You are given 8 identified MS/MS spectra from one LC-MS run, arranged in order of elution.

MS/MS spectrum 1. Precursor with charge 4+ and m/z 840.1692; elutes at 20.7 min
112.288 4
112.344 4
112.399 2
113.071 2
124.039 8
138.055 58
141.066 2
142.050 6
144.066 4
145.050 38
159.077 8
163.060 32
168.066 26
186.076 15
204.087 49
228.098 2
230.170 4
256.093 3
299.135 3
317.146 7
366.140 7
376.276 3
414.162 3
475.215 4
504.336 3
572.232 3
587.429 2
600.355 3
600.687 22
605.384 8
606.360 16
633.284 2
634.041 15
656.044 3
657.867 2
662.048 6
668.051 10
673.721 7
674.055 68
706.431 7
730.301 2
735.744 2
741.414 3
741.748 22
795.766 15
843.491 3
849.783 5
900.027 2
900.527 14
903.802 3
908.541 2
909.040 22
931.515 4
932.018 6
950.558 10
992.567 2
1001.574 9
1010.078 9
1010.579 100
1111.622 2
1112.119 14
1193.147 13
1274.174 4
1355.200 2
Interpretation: [+229.1629]-K[+229.1629]C[+57.0215]LNHTTQK[+229.1629] carrying about 1541 Da of N-glycan of unsettled composition - fairly high
Assigned peaks: 138.055 is oxonium HexNAc fragment; 144.066 is oxonium HexNAc fragment; 168.066 is oxonium HexNAc-2H2O; 186.076 is oxonium HexNAc-H2O; 204.087 is oxonium HexNAc; 230.170 is cleaved tag; 366.140 is oxonium HexHexNAc; 376.276 is y1; 504.336 is y2; 587.429 is b1; 605.384 is y3; 606.360 is Y0^3+; 674.055 is Y1^3+; 706.431 is y4; 741.748 is Y2^3+; 795.766 is Y3^3+; 843.491 is y5; 849.783 is Y4^3+; 903.802 is Y5^3+; 909.040 is Y0^2+; 1010.579 is Y1^2+; 1112.119 is Y2^2+; 1193.147 is Y3^2+; 1274.174 is Y4^2+; 1355.200 is Y5^2+

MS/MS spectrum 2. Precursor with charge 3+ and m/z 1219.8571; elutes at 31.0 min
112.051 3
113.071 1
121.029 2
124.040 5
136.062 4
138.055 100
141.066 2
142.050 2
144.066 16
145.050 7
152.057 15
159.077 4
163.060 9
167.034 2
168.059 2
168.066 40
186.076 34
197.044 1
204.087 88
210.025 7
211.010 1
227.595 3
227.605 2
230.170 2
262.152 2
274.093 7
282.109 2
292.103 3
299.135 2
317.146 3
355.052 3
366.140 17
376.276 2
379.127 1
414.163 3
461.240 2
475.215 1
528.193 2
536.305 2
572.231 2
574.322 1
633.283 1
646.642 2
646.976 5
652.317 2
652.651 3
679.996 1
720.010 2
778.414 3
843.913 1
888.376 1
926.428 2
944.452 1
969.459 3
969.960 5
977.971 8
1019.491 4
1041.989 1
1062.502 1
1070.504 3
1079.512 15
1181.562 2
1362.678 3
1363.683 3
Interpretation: [+229.1629]-AC[+57.0215]IGFHNC[+57.0215]TEC[+57.0215]K[+229.1629], glycosylated (about 1703 Da of glycan, composition uncertain) - fairly high
Assigned peaks: 138.055 is oxonium HexNAc fragment; 144.066 is oxonium HexNAc fragment; 168.066 is oxonium HexNAc-2H2O; 186.076 is oxonium HexNAc-H2O; 204.087 is oxonium HexNAc; 230.170 is cleaved tag; 366.140 is oxonium HexHexNAc; 376.276 is y1; 461.240 is b2; 528.193 is oxonium Hex2HexNAc; 536.305 is y2; 574.322 is b3; 652.317 is Y0^3+; 652.651 is Y0^3+ iso1; 720.010 is Y1^3+; 778.414 is b5; 926.428 is y5; 977.971 is Y0^2+; 1079.512 is Y1^2+

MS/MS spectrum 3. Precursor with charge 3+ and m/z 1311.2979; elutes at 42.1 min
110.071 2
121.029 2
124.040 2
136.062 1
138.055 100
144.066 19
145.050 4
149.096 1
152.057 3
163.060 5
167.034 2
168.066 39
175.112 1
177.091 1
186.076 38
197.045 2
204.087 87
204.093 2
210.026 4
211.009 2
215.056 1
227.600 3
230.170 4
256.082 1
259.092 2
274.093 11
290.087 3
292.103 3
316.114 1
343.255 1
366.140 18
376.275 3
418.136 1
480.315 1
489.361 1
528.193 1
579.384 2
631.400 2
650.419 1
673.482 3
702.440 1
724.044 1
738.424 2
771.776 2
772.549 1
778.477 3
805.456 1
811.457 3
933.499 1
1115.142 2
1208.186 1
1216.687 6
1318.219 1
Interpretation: [+229.1629]-LHVAQPENDSHVALLK[+229.1629] plus an N-glycan near 1703 Da; its composition is open - fairly high
Assigned peaks: 110.071 is imm H; 138.055 is oxonium HexNAc fragment; 144.066 is oxonium HexNAc fragment; 168.066 is oxonium HexNAc-2H2O; 186.076 is oxonium HexNAc-H2O; 204.087 is oxonium HexNAc; 230.170 is cleaved tag; 343.255 is b1; 366.140 is oxonium HexHexNAc; 376.275 is y1; 480.315 is b2; 489.361 is y2; 528.193 is oxonium Hex2HexNAc; 579.384 is b3; 650.419 is b4; 673.482 is y4; 772.549 is y5; 778.477 is b5; 811.457 is Y1^3+; 1115.142 is Y0^2+; 1216.687 is Y1^2+; 1318.219 is Y2^2+

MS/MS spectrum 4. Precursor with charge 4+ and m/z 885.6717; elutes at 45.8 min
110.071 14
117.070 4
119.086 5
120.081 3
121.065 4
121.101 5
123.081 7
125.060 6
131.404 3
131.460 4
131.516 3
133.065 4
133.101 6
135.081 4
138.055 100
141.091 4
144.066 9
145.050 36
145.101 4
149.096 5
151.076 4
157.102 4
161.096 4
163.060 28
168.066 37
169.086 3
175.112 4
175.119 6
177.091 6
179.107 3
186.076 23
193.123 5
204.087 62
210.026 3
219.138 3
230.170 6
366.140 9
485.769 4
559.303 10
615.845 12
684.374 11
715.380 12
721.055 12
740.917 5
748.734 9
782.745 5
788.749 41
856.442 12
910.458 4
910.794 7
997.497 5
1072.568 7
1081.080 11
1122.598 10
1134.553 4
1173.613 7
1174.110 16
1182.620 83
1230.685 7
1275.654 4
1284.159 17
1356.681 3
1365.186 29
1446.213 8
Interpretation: [+229.1629]-RNPSANTFLHLNASSFR plus an N-glycan near 1379 Da; its composition is open - fairly high
Assigned peaks: 110.071 is imm H; 120.081 is imm F; 138.055 is oxonium HexNAc fragment; 144.066 is oxonium HexNAc fragment; 168.066 is oxonium HexNAc-2H2O; 175.119 is y1; 186.076 is oxonium HexNAc-H2O; 204.087 is oxonium HexNAc; 230.170 is cleaved tag; 366.140 is oxonium HexHexNAc; 485.769 is b7^2+; 559.303 is b8^2+; 615.845 is b9^2+; 684.374 is b10^2+; 721.055 is Y0^3+; 740.917 is b11^2+; 788.749 is Y1^3+; 856.442 is Y2^3+; 910.458 is Y3^3+; 910.794 is Y3^3+ iso1; 1081.080 is Y0^2+; 1173.613 is y10-H2O; 1182.620 is Y1^2+; 1230.685 is b9; 1275.654 is y11-NH3; 1284.159 is Y2^2+; 1365.186 is Y3^2+; 1446.213 is Y4^2+

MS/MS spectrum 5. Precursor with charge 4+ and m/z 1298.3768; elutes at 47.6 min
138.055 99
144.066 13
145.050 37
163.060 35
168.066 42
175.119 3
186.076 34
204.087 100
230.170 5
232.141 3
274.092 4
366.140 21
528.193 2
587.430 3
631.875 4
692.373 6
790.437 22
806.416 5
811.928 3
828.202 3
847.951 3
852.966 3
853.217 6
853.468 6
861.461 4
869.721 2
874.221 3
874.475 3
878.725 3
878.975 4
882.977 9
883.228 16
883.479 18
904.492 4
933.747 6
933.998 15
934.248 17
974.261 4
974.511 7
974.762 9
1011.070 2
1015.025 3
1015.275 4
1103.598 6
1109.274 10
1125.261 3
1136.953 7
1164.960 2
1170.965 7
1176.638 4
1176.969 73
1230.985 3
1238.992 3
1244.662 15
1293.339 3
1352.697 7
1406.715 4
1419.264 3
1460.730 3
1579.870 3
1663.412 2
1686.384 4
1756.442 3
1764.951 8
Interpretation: [+229.1629]-K[+229.1629]TNQSC[+57.0215]ELVIDSTEK[+229.1629]VNPSYIGR with an N-glycan of about 1865 Da, composition not settled - fairly high
Assigned peaks: 138.055 is oxonium HexNAc fragment; 144.066 is oxonium HexNAc fragment; 168.066 is oxonium HexNAc-2H2O; 175.119 is y1; 186.076 is oxonium HexNAc-H2O; 204.087 is oxonium HexNAc; 230.170 is cleaved tag; 232.141 is y2; 366.140 is oxonium HexHexNAc; 528.193 is oxonium Hex2HexNAc; 587.430 is b1; 631.875 is y9^2+; 692.373 is y6; 790.437 is y12^2+; 806.416 is y7; 847.951 is y13^2+; 882.977 is Y1^4+; 883.228 is Y1^4+ iso1; 883.479 is Y1^4+ iso2; 904.492 is y14^2+; 933.747 is Y2^4+; 933.998 is Y2^4+ iso1; 934.248 is Y2^4+ iso2; 974.261 is Y3^4+; 974.511 is Y3^4+ iso1; 974.762 is Y3^4+ iso2; 1109.274 is Y0^3+; 1176.969 is Y1^3+; 1244.662 is Y2^3+; 1352.697 is Y4^3+; 1406.715 is Y5^3+; 1579.870 is y12; 1663.412 is Y0^2+; 1764.951 is Y1^2+

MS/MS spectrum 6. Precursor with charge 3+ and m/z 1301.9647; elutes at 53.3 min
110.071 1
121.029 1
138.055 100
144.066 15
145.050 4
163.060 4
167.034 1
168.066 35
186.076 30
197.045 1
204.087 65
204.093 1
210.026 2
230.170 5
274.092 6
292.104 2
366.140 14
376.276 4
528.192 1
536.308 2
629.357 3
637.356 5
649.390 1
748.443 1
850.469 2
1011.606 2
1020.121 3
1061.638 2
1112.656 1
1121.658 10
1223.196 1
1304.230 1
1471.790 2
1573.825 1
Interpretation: [+229.1629]-K[+229.1629]SLQNFTLC[+57.0215]IK[+229.1629], glycosylated (about 1865 Da of glycan, composition uncertain) - fairly high
Assigned peaks: 138.055 is oxonium HexNAc fragment; 144.066 is oxonium HexNAc fragment; 168.066 is oxonium HexNAc-2H2O; 186.076 is oxonium HexNAc-H2O; 204.087 is oxonium HexNAc; 230.170 is cleaved tag; 366.140 is oxonium HexHexNAc; 376.276 is y1; 528.192 is oxonium Hex2HexNAc; 649.390 is y3; 1020.121 is Y0^2+; 1121.658 is Y1^2+; 1223.196 is Y2^2+; 1304.230 is Y3^2+

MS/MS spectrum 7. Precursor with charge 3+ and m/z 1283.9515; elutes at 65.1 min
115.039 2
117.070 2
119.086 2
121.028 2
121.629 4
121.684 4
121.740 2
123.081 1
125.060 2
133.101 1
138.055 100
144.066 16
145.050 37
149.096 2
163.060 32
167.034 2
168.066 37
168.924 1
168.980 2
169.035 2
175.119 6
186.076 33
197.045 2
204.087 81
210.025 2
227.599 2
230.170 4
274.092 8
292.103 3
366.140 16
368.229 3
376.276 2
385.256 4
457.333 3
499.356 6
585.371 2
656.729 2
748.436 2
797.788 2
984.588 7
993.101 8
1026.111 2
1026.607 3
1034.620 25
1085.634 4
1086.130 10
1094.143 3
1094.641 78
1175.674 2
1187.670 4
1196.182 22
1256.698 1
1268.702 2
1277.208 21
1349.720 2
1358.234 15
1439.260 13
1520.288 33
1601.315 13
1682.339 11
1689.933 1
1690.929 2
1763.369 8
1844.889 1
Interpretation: [+229.1629]-LRPIVIAMNYSLPLR with an N-glycan of about 1865 Da, composition not settled - fairly high
Assigned peaks: 138.055 is oxonium HexNAc fragment; 144.066 is oxonium HexNAc fragment; 168.066 is oxonium HexNAc-2H2O; 175.119 is y1; 186.076 is oxonium HexNAc-H2O; 204.087 is oxonium HexNAc; 230.170 is cleaved tag; 366.140 is oxonium HexHexNAc; 368.229 is y3-NH3; 385.256 is y3; 499.356 is b2; 585.371 is y5; 748.436 is y6; 797.788 is Y2^3+; 993.101 is Y0^2+; 1094.641 is Y1^2+; 1196.182 is Y2^2+; 1277.208 is Y3^2+; 1358.234 is Y4^2+; 1439.260 is Y5^2+

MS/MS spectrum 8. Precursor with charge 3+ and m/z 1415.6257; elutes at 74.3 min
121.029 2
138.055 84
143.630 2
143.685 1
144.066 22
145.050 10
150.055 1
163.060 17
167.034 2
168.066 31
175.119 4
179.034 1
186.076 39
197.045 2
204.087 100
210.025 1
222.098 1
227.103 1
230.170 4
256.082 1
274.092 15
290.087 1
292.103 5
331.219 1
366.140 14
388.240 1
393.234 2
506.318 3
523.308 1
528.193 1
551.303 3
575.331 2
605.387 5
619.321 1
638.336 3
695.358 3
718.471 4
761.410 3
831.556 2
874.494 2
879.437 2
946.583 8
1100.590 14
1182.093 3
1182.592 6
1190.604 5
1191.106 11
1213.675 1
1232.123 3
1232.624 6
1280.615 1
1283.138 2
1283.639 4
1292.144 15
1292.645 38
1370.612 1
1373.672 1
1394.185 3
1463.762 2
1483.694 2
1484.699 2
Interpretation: [+229.1629]-TGYSGPNC[+57.0215]TIPEIWTWLR carrying about 1865 Da of N-glycan of unsettled composition - fairly high
Assigned peaks: 138.055 is oxonium HexNAc fragment; 144.066 is oxonium HexNAc fragment; 168.066 is oxonium HexNAc-2H2O; 175.119 is y1; 186.076 is oxonium HexNAc-H2O; 204.087 is oxonium HexNAc; 227.103 is internal-PE; 230.170 is cleaved tag; 331.219 is b1; 366.140 is oxonium HexHexNAc; 388.240 is b2; 523.308 is a3; 528.193 is oxonium Hex2HexNAc; 551.303 is b3; 575.331 is y4; 638.336 is b4; 695.358 is b5; 761.410 is y5; 874.494 is y6; 1100.590 is y8; 1190.604 is Y0^2+; 1191.106 is Y0^2+ iso1; 1213.675 is y9; 1280.615 is b10; 1292.144 is Y1^2+; 1292.645 is Y1^2+ iso1

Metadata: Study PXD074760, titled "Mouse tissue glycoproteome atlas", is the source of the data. The sample originates from Mus musculus. Sample details: strain: C57BL/6N; material: small intestine; extract: glycopeptide enriched (ZIC-HILIC); sex: 5 male and 5 female mice plus pooled reference in one TMT set. Cleavage enzyme: trypsin. The measurements used Orbitrap Exploris 240 as the mass spectrometer and HCD for fragmentation.